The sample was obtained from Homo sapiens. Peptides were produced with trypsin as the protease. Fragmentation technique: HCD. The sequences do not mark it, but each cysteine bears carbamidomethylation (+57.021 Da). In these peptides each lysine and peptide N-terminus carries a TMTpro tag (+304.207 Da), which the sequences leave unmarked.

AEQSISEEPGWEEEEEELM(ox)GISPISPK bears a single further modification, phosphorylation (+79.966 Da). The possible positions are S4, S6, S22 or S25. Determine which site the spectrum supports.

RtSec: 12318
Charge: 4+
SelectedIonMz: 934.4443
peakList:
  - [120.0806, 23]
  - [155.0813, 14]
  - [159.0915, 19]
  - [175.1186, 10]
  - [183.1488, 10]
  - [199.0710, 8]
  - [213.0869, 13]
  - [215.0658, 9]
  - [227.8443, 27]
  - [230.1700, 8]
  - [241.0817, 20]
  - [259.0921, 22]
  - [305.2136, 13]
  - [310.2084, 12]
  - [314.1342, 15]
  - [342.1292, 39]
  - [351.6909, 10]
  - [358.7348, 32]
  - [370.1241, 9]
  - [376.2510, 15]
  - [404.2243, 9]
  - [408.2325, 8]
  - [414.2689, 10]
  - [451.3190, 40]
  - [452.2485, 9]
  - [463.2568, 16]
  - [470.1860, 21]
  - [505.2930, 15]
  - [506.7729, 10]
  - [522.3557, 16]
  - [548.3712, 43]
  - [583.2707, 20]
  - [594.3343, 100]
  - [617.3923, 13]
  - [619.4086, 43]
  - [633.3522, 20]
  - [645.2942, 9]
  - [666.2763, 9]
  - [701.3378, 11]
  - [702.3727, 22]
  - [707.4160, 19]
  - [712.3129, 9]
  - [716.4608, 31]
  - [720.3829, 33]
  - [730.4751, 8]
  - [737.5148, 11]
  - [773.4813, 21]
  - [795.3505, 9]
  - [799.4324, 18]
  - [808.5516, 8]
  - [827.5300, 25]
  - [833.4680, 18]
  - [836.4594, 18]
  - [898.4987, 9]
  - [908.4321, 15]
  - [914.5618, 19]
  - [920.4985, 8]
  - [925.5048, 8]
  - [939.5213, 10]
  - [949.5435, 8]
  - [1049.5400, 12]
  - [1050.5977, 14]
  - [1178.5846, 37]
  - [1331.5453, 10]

ion(s): y5(2+) at 463.2568 and y5 at 925.5048 | fits: S25 | does not fit: S22. The ions y5(2+) at 463.2568, b7 at 1049.5400 and b8 at 1178.5846 fit S25 and not S6. ion(s): b4 at 720.3829, b5 at 833.4680 and b8 at 1178.5846 | fits: S25 | does not fit: S4. The answer is S25, corresponding to AEQSISEEPGWEEEEEELM(ox)GISPIS(ph)PK.

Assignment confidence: 98%
Interpreted peaks: {"W immonium": 159.0915, "cleaved tag": 305.2136, "b1": 376.2510, "y5-H3PO4(2+)": 414.2689, "y1": 451.3190, "y5(2+)": 463.2568, "b2": 505.2930, "y6(2+)": 506.7729, "y2": 548.3712, "y3-H3PO4": 617.3923, "b3": 633.3522, "b4-H2O": 702.3727, "b4": 720.3829, "y4-H3PO4": 730.4751, "y5-H3PO4": 827.5300, "b5": 833.4680, "y6-H3PO4": 914.5618, "b6": 920.4985, "y5": 925.5048, "b7": 1049.5400, "b8": 1178.5846}